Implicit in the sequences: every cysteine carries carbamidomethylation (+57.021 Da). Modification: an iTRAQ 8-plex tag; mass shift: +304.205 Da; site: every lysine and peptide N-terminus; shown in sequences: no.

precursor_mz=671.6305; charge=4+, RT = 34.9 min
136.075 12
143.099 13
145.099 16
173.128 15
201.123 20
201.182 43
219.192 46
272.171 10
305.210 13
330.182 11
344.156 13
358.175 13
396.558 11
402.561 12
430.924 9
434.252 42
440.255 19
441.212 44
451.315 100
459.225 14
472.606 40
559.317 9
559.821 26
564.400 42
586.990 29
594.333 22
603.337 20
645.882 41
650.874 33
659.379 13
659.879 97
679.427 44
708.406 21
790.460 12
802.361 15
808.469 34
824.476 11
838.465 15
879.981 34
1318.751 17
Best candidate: EHKDSLPPYTVEDLK, confident, 99%
Elemental formula: C100[13C]21H195N28[15N]3O36; Calculated monoisotopic mass: 2682.4997 Da; Share of listed intensity explained: 68%; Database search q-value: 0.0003; Order not fixed by the main ion series: H2-D4, P8-Y9, T10-V11
Peak labels: 451.32 y1, 564.40 y2, 679.43 y3, 808.47 y4, 434.25 b1, 559.82 b4++, 603.34 b5++, 402.56 b5+++, 1318.75 b6, 659.88 b6++, 440.26 b6+++, 708.41 b7++, 472.61 b7+++, 838.47 b9++, 790.46 y4-H2O, 594.33 b5-H2O++, 650.87 b6-H2O++, 879.98 b10-H2O++, 173.13 int SL-CO, 201.12 int SL, 358.18 int PPY, 459.23 int PPYT, 136.08 immonium Y, 305.21 whole tag

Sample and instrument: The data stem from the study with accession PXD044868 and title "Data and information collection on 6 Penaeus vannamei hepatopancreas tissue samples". Sample from Penaeus vannamei. The sample: material: hepatopancreas; treatment: white spot syndrome virus infection; time: 12 h post infection. Digested with trypsin. The peptides were measured on Q Exactive HF.